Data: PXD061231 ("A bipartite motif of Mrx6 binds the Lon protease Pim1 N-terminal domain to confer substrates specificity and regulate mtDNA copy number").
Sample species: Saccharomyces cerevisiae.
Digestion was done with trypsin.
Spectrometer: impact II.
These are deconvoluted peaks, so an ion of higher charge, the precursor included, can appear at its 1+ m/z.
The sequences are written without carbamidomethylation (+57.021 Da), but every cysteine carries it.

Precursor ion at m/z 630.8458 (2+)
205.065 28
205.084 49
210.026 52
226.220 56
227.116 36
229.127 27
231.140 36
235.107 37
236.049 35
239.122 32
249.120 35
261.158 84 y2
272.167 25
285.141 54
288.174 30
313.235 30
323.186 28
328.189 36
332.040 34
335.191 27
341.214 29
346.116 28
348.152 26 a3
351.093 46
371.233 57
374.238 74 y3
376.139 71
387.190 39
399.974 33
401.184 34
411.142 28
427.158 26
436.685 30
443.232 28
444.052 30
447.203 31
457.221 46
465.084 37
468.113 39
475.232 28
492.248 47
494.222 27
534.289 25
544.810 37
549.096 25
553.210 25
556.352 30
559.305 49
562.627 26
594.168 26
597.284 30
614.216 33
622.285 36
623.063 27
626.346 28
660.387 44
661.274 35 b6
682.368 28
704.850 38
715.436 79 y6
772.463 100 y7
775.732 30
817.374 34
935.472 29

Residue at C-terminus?
K (lysine).

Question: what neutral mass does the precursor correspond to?
Neutral mass: 1259.677 Da; formula: (m/z − 1.00728) × 2.

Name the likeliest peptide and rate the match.
1. (-17.03)-QYTLGDLILNK (prob. 98%)

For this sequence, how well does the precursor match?
With a calculated m/z of 630.8454, the error comes to +0.7 ppm.